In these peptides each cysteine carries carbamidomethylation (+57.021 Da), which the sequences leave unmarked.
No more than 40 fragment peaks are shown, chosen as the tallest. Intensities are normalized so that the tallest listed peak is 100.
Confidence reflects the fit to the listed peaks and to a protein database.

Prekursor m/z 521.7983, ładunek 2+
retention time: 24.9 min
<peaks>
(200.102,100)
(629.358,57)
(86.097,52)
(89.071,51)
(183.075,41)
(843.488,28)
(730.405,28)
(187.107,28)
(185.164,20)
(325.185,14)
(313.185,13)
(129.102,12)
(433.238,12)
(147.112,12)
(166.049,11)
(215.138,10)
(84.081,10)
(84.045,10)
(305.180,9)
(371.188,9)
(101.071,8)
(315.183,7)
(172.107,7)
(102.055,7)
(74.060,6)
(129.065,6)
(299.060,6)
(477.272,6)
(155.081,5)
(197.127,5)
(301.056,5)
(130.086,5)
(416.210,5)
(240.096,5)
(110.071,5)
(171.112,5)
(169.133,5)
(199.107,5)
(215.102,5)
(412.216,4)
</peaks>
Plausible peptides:
* AQLTPVQSAK (0.99)
Modified residues: none; Error: +0.2 ppm; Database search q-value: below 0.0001; Protein match: Coronin (CORO7, A0A671Y994); Position in protein: 202-211; Organism: Sparus aurata; Precursor neutral mass: 1041.582 Da
Peak labels:
Imm-T 74.060
Imm-Q-NH3 84.045
Imm-K-NH3 84.081
Imm-L/I 86.097
Imm-Q 101.071
y1-H2O 129.102
y1-NH3 130.086
y1 147.112
int PV-CO 169.133
int TP-CO 171.112
a2 172.107
b2-NH3 183.075
int PV 197.127
int TP 199.107
b2 200.102
int LT 215.138
y3 305.180
b3 313.185
y6^2 315.183
int PVQ 325.185
int PVQS 412.216
y4-NH3 416.210
y4 433.238
y9-H2O^2 477.272
y6 629.358
y7 730.405
y8 843.488

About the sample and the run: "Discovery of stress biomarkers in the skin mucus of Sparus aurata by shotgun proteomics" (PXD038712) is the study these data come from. Source organism: Sparus aurata. Sample conditions: material: skin mucus; treatment: hypoxia. Proteolysis: trypsin. Data acquired on Q Exactive.